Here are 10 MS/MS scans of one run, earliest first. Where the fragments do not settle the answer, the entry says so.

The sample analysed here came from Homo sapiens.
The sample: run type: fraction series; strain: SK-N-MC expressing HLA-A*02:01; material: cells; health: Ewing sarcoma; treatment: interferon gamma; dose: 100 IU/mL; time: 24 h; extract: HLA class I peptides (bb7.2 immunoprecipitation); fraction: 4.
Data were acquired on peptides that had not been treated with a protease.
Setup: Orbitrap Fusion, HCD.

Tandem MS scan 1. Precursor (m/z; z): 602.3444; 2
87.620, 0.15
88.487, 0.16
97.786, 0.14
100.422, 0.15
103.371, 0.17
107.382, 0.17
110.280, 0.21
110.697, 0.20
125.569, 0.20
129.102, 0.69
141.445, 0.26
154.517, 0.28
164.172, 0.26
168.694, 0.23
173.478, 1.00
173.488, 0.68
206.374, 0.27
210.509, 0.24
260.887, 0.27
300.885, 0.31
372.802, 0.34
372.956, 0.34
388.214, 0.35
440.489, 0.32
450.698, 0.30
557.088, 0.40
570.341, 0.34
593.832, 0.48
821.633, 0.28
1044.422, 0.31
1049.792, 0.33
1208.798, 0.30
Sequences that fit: unassigned
Precursor neutral mass: 1202.674 Da

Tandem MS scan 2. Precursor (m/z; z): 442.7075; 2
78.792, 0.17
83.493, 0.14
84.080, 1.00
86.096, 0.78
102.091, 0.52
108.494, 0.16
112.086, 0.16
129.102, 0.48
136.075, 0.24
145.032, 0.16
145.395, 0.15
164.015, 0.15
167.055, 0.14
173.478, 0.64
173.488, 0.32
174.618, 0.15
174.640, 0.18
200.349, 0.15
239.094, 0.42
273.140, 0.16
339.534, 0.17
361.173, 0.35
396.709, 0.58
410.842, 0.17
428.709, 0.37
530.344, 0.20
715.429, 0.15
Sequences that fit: unassigned
Precursor neutral mass: 883.400 Da

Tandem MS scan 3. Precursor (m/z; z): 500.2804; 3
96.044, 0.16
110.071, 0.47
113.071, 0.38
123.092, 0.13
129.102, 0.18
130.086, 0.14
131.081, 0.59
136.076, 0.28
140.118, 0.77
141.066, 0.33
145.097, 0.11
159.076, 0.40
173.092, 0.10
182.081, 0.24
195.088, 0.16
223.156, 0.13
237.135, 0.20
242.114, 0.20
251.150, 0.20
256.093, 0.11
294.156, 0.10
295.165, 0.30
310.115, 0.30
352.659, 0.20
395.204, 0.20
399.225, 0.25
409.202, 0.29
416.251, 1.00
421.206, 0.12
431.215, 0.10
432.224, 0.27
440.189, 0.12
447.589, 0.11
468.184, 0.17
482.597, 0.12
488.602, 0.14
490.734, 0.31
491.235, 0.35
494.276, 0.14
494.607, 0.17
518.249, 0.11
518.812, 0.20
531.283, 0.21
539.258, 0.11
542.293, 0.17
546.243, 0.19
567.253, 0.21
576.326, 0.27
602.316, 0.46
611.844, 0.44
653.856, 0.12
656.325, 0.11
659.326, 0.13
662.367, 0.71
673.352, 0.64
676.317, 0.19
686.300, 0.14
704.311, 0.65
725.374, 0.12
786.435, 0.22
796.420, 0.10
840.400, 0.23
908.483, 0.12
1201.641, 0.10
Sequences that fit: no peptide assigned
Precursor neutral mass: 1497.819 Da

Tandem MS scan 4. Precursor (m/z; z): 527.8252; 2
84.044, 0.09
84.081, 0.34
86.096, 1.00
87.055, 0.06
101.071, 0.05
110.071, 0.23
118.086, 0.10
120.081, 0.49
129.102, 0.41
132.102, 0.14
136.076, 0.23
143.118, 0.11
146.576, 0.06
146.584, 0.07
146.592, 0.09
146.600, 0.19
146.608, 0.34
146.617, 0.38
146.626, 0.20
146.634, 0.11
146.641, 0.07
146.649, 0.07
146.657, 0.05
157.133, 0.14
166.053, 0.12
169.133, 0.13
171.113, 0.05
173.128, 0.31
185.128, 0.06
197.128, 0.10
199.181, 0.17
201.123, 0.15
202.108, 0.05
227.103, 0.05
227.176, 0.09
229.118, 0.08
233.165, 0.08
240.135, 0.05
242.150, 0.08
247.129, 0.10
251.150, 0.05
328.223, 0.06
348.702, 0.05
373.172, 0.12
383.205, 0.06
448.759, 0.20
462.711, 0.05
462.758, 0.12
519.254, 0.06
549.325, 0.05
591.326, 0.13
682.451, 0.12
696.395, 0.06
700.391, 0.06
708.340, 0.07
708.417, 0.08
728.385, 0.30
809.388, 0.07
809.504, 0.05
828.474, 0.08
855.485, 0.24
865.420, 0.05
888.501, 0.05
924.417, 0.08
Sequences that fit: no peptide assigned
Precursor neutral mass: 1053.636 Da
Some peaks fit a peptide that may have been co-isolated: SLFSRHPVL, 2+, precursor 528.30. Ions: y1 132.102 | b2 201.123 | y3 328.223 | b5 591.326 | y6 708.417 | b6 728.385 | y7 855.485

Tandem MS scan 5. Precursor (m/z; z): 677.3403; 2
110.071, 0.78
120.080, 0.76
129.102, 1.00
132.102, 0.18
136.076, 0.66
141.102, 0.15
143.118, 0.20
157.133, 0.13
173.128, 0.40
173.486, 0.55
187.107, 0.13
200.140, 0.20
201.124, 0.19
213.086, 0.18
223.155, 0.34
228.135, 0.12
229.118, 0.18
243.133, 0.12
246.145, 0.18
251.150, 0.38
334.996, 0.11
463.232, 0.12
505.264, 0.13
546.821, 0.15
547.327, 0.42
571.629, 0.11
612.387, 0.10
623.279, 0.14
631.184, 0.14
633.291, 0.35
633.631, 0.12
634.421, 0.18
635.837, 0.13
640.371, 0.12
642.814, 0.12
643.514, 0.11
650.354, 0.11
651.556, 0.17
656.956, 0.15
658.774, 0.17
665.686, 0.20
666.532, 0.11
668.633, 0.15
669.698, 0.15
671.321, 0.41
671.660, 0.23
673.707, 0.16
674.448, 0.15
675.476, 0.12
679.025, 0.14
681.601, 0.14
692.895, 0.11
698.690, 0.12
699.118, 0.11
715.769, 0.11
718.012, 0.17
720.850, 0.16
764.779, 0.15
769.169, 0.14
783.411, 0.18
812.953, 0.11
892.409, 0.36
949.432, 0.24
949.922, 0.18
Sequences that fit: not identified
Precursor neutral mass: 1352.666 Da

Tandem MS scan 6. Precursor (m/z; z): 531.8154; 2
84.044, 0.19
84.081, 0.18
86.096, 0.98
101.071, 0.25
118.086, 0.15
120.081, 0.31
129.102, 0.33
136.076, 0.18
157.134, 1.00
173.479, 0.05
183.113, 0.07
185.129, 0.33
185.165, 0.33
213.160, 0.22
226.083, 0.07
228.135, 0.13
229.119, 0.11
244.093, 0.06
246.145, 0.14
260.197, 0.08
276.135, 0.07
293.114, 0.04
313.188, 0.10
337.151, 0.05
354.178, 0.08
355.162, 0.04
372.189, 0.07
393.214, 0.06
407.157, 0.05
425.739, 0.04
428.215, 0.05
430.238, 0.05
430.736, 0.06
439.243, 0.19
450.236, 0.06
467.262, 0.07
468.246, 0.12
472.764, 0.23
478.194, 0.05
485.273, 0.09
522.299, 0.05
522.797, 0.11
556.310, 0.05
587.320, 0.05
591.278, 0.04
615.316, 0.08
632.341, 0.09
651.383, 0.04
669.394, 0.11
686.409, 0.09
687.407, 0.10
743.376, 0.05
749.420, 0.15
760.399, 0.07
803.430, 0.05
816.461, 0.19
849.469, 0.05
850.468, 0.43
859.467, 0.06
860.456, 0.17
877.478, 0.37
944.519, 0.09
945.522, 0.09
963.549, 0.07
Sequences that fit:
1. VLYENALKL (moderate, 70%)
2. VITKTMELK (very weak, 10%)
3. none of these (very weak, 20%)
More than one sequence is compatible with the scan.
Precursor neutral mass: 1061.616 Da
Peak labels (top candidate): y2 260.197 | y6 687.407 | y7 850.468 | y7++ 425.739 | y8 963.549 | b2 213.160 | b7 803.430 | y6-H2O 669.394 | a2 185.165 | internal YEN 407.157 | internal YENA 478.194 | imm E-H2O 84.044 | imm K-NH3 84.081 | imm L/I 86.096 | imm Y 136.076
Likely interfering peptide: AIQDKLFQV, 2+, precursor 531.30. Ions: y1 118.086 | b2 185.129 | y2 246.145 | b3 313.188 | y3 393.214 | b4 428.215 | b5 556.310 | y6 749.420 | b7 816.461 | y7 877.478 | b8 944.519

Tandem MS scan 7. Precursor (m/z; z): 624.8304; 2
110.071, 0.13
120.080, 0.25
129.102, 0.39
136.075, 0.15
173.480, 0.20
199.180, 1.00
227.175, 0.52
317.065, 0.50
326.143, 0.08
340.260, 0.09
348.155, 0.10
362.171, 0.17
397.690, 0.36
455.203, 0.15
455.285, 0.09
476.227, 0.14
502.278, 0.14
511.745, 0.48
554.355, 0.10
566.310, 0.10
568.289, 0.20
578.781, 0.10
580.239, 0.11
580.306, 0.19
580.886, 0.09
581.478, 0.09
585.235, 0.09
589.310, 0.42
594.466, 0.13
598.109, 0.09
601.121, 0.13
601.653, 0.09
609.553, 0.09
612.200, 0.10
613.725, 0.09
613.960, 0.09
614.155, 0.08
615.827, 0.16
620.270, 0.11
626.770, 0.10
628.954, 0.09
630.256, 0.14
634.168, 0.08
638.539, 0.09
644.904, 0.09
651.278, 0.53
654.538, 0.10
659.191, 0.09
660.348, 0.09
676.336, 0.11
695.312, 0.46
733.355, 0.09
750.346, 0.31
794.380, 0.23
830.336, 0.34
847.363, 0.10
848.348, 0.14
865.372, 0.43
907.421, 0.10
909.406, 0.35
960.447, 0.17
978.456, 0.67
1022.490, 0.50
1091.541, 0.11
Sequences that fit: not identified
Precursor neutral mass: 1247.646 Da

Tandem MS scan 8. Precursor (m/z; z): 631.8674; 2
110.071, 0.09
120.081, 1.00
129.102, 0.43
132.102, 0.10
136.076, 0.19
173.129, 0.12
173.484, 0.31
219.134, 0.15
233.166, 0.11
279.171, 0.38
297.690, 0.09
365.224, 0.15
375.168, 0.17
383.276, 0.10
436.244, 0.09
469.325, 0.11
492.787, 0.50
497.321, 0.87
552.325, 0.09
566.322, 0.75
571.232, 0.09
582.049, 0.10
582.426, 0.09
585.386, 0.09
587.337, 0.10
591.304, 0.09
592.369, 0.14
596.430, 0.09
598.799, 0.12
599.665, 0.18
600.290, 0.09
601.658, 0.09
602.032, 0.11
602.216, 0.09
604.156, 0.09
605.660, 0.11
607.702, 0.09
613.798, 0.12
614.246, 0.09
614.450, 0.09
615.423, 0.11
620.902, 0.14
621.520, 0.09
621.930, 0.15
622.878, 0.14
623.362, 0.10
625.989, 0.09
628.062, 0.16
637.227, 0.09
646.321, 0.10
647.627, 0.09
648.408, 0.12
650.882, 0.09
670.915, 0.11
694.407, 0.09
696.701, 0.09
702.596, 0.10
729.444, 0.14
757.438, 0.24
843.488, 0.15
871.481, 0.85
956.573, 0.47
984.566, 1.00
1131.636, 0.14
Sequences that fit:
1. RILNPYNLFL (very strong, 98%)
Explained intensity: 58%; Protein's organism: Homo sapiens; Precursor neutral mass: 1261.720 Da
Peak labels: y1 132.102 | y2 279.171 | b3 383.276 | b4 497.321 | b5++ 297.690 | b6 757.438 | b7 871.481 | b7++ 436.244 | b8 984.566 | b8++ 492.787 | b9 1131.636 | b9++ 566.322 | a4 469.325 | a6 729.444 | a7 843.488 | a8 956.573 | internal NPY 375.168 | imm F 120.081 | imm Y 136.076

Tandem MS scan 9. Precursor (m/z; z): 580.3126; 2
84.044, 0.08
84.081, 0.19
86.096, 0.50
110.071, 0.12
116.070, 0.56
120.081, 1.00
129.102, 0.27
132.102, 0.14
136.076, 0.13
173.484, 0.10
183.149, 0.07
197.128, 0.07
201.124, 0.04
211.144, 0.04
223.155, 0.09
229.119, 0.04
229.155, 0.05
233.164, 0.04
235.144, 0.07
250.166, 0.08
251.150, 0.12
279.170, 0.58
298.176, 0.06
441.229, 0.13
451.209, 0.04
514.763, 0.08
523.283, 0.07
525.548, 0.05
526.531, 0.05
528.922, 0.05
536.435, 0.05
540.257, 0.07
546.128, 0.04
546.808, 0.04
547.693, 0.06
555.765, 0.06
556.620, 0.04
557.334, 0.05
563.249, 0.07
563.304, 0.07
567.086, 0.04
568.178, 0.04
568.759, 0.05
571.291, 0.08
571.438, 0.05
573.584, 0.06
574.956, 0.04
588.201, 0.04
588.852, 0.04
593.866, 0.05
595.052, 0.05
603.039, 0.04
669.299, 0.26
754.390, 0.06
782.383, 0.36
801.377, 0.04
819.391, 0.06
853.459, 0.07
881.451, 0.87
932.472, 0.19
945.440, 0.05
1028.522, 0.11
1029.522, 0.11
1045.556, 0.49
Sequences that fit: unidentified
Precursor neutral mass: 1158.611 Da

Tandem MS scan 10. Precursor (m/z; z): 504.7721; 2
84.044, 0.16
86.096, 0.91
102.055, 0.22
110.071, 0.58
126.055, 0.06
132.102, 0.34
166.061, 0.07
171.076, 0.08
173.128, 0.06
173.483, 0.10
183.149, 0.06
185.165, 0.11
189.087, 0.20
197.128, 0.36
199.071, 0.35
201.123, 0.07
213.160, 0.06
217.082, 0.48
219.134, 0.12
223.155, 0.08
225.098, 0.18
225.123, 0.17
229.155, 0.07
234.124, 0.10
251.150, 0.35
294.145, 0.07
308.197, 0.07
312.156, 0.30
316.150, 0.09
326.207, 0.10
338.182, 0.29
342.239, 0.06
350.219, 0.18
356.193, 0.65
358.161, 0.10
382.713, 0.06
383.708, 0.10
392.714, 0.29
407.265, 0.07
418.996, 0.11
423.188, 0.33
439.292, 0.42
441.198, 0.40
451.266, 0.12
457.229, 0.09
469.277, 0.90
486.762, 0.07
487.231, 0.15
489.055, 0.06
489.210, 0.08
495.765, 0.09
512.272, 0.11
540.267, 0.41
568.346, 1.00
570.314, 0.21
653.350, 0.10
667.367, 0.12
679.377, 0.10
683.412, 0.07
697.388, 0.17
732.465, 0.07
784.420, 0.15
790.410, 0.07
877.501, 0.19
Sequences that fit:
1. VDPEVLHSL (strong, 95%)
Explained intensity: 62%; Protein's organism: Homo sapiens; Precursor neutral mass: 1007.530 Da
Peak labels: y1 132.102 | y2 219.134 | y3 356.193 | y4 469.277 | y5 568.346 | y6 697.388 | b3 312.156 | b4 441.198 | b5 540.267 | b6 653.350 | b7 790.410 | y2-H2O 201.123 | y3-H2O 338.182 | y4-H2O 451.266 | y6-H2O 679.377 | b3-H2O 294.145 | b4-H2O 423.188 | a5 512.272 | parent-H2O++ 495.765 | internal LH-CO 223.155 | internal HS 225.098 | internal LH 251.150 | internal VLH 350.219 | imm E-H2O 84.044 | imm L/I 86.096 | imm E 102.055 | imm H 110.071
Likely interfering peptide: VLDELPPLI, 2+, precursor 504.80. Ions: b2 213.160 | y3 342.239 | y4 439.292 | b4 457.229 | b5 570.314 | b6 667.367 | b8 877.501